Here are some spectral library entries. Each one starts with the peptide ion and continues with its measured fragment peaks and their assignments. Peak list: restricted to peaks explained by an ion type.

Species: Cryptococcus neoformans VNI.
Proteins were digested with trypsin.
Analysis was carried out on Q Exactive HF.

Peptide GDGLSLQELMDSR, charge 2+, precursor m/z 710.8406
86.097 100 "immonium L/I"
101.071 5 "immonium Q"
145.061 4 "a2+"
173.056 10 "b2+"
175.119 13 "y1+"
230.077 51 "b3+"
258.145 13 "int GLS"
262.151 65 "y2+"
311.171 7 "int SLQ-H2O"
315.166 76 "a4+"
325.151 7 "b4-H2O+"
329.181 8 "int SLQ"
343.160 26 "b4+"
371.231 4 "int GLSL"
373.169 6 "int DGLS"
377.177 34 "y3+"
402.198 13 "a5+"
412.182 28 "b5-H2O+"
430.192 23 "b5+"
496.247 5 "y8++"
508.218 36 "y4+"
515.283 8 "a6+"
525.265 17 "b6-H2O+"
543.278 14 "b6+"
621.302 27 "y5+"
671.334 5 "b7+"
701.836 6 "prec-H2O++"
750.345 29 "y6+"
878.402 12 "y7+"
Estimated probability: 99%

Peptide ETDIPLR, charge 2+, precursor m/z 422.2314
70.066 5 "immonium P"
74.061 2 "immonium T"
84.045 3 "immonium E-H2O"
86.097 74 "immonium L/I"
88.040 3 "immonium D"
102.055 4 "a1+"
175.119 10 "y1+"
201.123 9 "int DI-CO"
203.102 5 "a2+"
213.087 5 "b2-H2O+"
229.118 1 "int DI"
231.097 3 "b2+"
288.203 3 "y2+"
328.113 7 "b3-H2O+"
346.124 3 "b3+"
367.244 2 "y3-H2O+"
368.227 2 "y3-NH3+"
385.255 100 "y3+"
441.197 2 "b4-H2O+"
498.338 6 "y4+"
613.366 12 "y5+"
Estimated probability: 99%